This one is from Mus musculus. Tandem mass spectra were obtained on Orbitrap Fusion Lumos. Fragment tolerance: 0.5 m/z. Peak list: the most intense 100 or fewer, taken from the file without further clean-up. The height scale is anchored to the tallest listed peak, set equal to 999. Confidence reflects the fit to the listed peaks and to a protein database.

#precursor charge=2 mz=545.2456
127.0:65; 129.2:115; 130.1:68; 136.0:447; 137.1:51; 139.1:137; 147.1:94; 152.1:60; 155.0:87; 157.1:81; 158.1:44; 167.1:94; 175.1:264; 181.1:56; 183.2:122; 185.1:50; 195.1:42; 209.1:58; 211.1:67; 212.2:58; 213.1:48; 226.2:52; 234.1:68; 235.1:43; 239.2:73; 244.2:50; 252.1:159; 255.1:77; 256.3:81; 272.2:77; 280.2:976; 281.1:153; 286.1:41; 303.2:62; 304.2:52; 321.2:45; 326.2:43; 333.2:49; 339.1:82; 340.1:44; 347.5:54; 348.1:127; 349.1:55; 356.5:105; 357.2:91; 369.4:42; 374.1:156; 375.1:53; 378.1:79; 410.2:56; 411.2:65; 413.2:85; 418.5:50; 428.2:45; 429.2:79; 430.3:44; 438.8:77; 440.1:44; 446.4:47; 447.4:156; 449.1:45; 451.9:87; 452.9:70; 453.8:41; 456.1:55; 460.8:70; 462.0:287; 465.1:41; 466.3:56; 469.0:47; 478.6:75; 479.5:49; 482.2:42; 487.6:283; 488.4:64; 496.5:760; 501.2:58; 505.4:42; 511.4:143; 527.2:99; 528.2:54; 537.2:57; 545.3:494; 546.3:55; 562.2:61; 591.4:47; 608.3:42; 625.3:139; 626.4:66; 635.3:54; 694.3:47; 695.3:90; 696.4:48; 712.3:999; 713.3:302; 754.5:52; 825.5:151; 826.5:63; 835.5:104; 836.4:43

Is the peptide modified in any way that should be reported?
Yes (phosphorylation on S1).

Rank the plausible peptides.
S(ph)PLSNHAQR
Confidence: 0.99

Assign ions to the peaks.
y1-18 157.1, b2-98 167.1, y1 175.1, y4^2 256.3, b3-98 280.2, y2 303.2, y3 374.1, y3+i 375.1, b3 378.1, y7^2 413.2, y8^2 462.0, b4 465.1, prec-98^2 496.5, y4 511.4, b5-17 562.2, y5-17 608.3, y5 625.3, y5+i 626.4, y6-17 695.3, y6-17+i 696.4, y6 712.3, y6+i 713.3, y7 825.5, y7+i 826.5

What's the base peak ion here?
Ion y6 is the peak at m/z 712.3: the last 6 residues (SNHAQR), charge 1+.

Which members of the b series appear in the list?
b3 and b4.

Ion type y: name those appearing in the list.
y1, y2, y3, y4, y5, y6, y7 and y8.

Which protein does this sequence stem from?
Mitogen-activated protein kinase kinase kinase 13 (Map3k13, Q1HKZ5), residues 680 to 688.